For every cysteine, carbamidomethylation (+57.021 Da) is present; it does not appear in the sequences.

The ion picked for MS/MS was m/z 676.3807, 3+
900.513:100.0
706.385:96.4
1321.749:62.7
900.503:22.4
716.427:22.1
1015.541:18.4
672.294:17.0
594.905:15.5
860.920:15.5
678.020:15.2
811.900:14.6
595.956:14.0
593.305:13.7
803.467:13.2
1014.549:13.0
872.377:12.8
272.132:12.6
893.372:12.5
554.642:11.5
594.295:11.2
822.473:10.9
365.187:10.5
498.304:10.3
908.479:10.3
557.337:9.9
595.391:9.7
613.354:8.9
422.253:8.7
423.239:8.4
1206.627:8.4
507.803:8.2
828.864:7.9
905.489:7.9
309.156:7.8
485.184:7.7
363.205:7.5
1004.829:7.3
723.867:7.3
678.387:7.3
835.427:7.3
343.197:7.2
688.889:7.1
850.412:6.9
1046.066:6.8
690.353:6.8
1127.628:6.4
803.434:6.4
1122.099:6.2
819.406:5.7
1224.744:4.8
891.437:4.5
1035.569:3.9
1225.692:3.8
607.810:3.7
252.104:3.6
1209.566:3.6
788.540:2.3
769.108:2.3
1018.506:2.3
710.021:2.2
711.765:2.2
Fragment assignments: 716.427 = y6+ | 803.467 = y7+ +S | 900.513 = y8+ +P | 1321.749 = y12+ | 252.104 = b2+ +NH | 365.187 = b3+ +L | 593.305 = b5+ +VE | 706.385 = b6+ +I | 803.434 = b7+ +P | 900.503 = b8+ +P | 1014.549 = b9+ +N | 1127.628 = b10+ +L | 498.304 = y4-H2O+ | 309.156 = int(PPN)
Top candidate: NHLVEIPPNLPSSLVELR
Estimated probability: 99%
Lower-ranked matches: n/a
Modifications: none | Formula: C91H151N25O27 | Calculated monoisotopic mass: 2026.1211 Da | Protein match: Biglycan (Bgn, P28653) | Order not fixed by the main ion series: N1-H2, V4-E5, S13-R18

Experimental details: The sample was taken from Mus musculus. Experimental condition: material: sperm from caudal epididymis; time: 8 weeks old; multiplexed genotypes: Tmem232 knockout and wild type. Protease used: trypsin. Instrument: timsTOF Pro. Where isotope peaks gave a fragment's charge, it was converted to its singly charged m/z.